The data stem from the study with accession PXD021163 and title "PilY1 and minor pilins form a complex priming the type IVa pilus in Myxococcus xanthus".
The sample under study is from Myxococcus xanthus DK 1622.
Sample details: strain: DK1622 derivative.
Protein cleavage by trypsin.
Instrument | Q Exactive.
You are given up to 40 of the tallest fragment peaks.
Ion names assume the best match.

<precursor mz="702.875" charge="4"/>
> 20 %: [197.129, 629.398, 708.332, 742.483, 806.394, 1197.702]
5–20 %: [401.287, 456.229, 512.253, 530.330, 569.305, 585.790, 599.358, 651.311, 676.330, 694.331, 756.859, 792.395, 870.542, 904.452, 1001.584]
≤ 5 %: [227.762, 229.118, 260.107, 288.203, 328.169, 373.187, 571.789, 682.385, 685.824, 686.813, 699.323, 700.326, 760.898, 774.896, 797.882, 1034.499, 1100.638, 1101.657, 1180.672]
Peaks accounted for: 708.332 -> b12(2+), 1197.702 -> y10, 629.398 -> y5, 742.483 -> y6, 197.129 -> int(PV), 806.394 -> b14(2+), 1001.584 -> y8, 651.311 -> b11(2+), 530.330 -> y4, 870.542 -> y7, 585.790 -> b10(2+), 456.229 -> int(PVMQ), 599.358 -> y10(2+), 569.305 -> b5, 756.859 -> b13(2+), 904.452 -> b16(2+), 512.253 -> b9(2+), 401.287 -> y3, 682.385 -> b6, 328.169 -> int(PVM), 288.203 -> y2, 797.882 -> b14-17(2+), 229.118 -> int(VE), 260.107 -> int(MQ), 1180.672 -> y10-17, 699.323 -> b12-18(2+)
Peptide call: RPESVIGM(ox)HFMNPVPVMQLVEIIR
Certainty: 0.70
Next best: RPESVIGM(ox)HFMNPVPVMQLVELIR (0.30)
The sequence fits with Ile and with Leu.
Precursor neutral mass: 2807.471 Da